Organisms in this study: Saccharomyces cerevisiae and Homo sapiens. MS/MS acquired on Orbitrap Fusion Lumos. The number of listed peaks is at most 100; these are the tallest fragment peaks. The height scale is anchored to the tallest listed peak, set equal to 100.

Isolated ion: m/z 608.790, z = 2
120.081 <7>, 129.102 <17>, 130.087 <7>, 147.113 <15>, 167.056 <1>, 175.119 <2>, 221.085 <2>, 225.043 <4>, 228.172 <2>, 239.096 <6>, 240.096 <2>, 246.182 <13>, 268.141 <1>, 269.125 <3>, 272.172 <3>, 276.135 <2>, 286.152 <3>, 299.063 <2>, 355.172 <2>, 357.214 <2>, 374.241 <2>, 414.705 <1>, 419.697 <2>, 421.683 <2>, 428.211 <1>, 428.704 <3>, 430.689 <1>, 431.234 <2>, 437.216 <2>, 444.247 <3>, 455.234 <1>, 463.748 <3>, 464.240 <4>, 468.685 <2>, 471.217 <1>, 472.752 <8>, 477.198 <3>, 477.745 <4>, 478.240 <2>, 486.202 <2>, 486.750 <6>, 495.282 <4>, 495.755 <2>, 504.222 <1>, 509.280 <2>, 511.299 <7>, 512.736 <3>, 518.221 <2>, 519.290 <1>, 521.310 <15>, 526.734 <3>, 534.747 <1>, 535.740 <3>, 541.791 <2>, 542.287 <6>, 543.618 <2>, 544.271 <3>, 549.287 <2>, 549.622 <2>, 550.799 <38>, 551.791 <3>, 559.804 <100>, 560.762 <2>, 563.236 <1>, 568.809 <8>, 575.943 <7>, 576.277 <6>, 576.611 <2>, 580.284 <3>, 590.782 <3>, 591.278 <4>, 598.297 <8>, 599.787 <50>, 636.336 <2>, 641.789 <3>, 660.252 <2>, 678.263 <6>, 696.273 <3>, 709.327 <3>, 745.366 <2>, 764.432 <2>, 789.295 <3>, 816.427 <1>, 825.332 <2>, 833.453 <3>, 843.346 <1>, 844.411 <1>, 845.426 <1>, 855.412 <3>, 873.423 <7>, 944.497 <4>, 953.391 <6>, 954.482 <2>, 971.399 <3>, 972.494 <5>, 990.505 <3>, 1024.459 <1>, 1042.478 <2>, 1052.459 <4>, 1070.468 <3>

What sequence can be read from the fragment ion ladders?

The precursor appears at m/z 608.790 with charge 2+; its neutral mass is 1215.565 Da.

Here is the y series, read from the C-terminus and starting from water plus a proton (19.018):
y1 147.113: +128.095 = K
y2 246.182: +99.069 = V
y3 374.241: +128.059 = Q
y4 521.310: +147.069 = F
y5 636.336: +115.026 = D
y6 764.432: +128.096 = K
What is left from the last y ion to MH+: 452.14 = an unassigned stretch

b series (read from the N-terminus; start 1.007, a proton):
b2 286.152: +285.145 = a gap that may be E + R, or V + W (this step gives no order)
b(n) 696.273: +410.121 = an unassigned stretch
b(n) 843.346: +147.073 = F
b(n) 971.399: +128.053 = Q
b(n) 1070.468: +99.069 = V
What is left from the last b ion to MH+ less water: 128.09 = K

b 286.152 plus y 764.432 differs from the neutral mass plus two protons by 167.00 = S(+79.97)

Together the steps give [285.145]S(ph)KDFQVK, with each open stretch written as its mass.

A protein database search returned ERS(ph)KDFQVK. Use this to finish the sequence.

The gap of 285.145 is ER, calculated 285.144.
Total: 1215.565 Da calculated, 1215.565 Da from the precursor.

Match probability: 99%
What each peak is: y1 147.11, y2 246.18, y3 374.24, y4 521.31, y5 636.34, y6 764.43, y8++ 544.27, b2 286.15, b5 696.27, b6 843.35, b7 971.40, b7++ 486.20, b8 1070.47, b8++ 535.74, y1-H2O 129.10, y1-NH3 130.09, y2-H2O 228.17, y3-NH3 357.21, y7-H3PO4 833.45, y8-H3PO4++ 495.28, b2-H2O 268.14, b2-NH3 269.13, b3-H3PO4 355.17, b4-H2O 563.24, b5-H3PO4 598.30, b5-H2O 678.26, b6-H3PO4 745.37, b6-H2O 825.33, b7-H3PO4 873.42, b7-H2O 953.39, b7-H3PO4++ 437.22, b7-H2O++ 477.20, b8-H3PO4 972.49, b8-H2O 1052.46, b8-H3PO4++ 486.75, b8-H2O++ 526.73, a8 1042.48, precursor-H3PO4++ 559.80, precursor-H2O++ 599.79, int FQ 276.14, F immonium 120.08